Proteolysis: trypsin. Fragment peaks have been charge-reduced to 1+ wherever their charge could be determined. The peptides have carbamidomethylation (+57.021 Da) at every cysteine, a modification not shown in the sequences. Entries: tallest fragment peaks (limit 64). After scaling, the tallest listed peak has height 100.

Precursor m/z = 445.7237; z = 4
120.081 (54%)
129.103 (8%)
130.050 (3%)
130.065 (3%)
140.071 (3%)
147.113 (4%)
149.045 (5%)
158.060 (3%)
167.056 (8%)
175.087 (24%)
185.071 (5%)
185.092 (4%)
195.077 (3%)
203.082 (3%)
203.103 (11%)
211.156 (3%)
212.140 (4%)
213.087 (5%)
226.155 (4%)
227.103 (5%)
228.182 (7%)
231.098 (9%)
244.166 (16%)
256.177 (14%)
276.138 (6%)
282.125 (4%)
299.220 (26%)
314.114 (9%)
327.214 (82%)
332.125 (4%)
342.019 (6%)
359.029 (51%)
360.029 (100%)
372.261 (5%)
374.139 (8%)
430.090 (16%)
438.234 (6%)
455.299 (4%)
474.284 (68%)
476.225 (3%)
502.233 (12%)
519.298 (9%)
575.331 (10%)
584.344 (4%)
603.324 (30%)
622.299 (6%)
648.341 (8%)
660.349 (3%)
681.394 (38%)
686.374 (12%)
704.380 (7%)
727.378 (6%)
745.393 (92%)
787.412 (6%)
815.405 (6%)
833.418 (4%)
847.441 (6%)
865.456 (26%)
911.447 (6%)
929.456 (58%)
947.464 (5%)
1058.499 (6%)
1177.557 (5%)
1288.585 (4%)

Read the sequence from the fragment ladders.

The neutral mass calculated from the precursor m/z 445.7237 and charge 4+ is 1778.866 Da.

y series from the C-terminal end, starting value H2O + H+ (19.018):
y1 147.113: +128.095 = K
y2 244.166: +97.053 = P
y3 372.261: +128.095 = K
y4 519.298: +147.037 = M(+15.99)
y5 648.341: +129.043 = E
y6 745.393: +97.052 = P
y ion 947.464: +202.071 = a gap, perhaps A + M, or D + S
y ion 1177.557: +230.093 = a gap, perhaps E + T, or M + V
Step from the final y ion to the whole peptide (MH+): 602.32 = a stretch of undetermined residues

b ladder as read from the N-terminus, with a proton (1.007) as the base:
b2 256.177: +255.170 = a gap, perhaps R + V
b3 327.214: +71.037 = A
b4 474.284: +147.070 = F
b5 603.324: +129.040 = E
b6 704.380: +101.056 = T
b7 833.418: +129.038 = E

That gives [255.170 Da]AFETE[202.071 Da]PEM(+15.99)KPK; these steps do not settle the rest.

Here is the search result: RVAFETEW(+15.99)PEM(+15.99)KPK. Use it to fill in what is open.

RV weighs 255.170, for the gap of 255.170.
W(+15.99) weighs 202.074, for the gap of 202.071.
Its calculated mass is 1778.866 Da, and the precursor gives 1778.866.

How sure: good, 90%
Peaks accounted for: y1 +K at 147.113 | y2 +P at 244.166 | y3 +K at 372.261 | y4 +M(+15.99) at 519.298 | y5 +E at 648.341 | y6 +P at 745.393 | y7 +W(+15.99) at 947.464 | y9 +TE at 1177.557 | b2 +RV at 256.177 | b3 +A at 327.214 | b4 +F at 474.284 | b5 +E at 603.324 | b6 +T at 704.380 | b7 +E at 833.418 | y1-H2O at 129.103 | y2-H2O at 226.155 | y4-CH4SO at 455.299 | y5-CH4SO at 584.344 | y6-CH4SO at 681.394 | y6-H2O at 727.378 | y7-H2O at 929.456 | y8-H2O at 1058.499 | y10-H2O at 1288.585 | b2-NH3++ at 120.081 | b7-H2O at 815.405 | a2 at 228.182 | a3 at 299.220 | a5 at 575.331 | internal ET-CO at 203.103 | internal ET-H2O at 213.087 | internal PE at 227.103 | internal ET at 231.098 | internal M(+15.99)K at 276.138 | internal EW(+15.99)-H2O at 314.114 | internal EW(+15.99) at 332.125 | internal PEM(+15.99) at 374.139 | internal PEM(+15.99)K at 502.233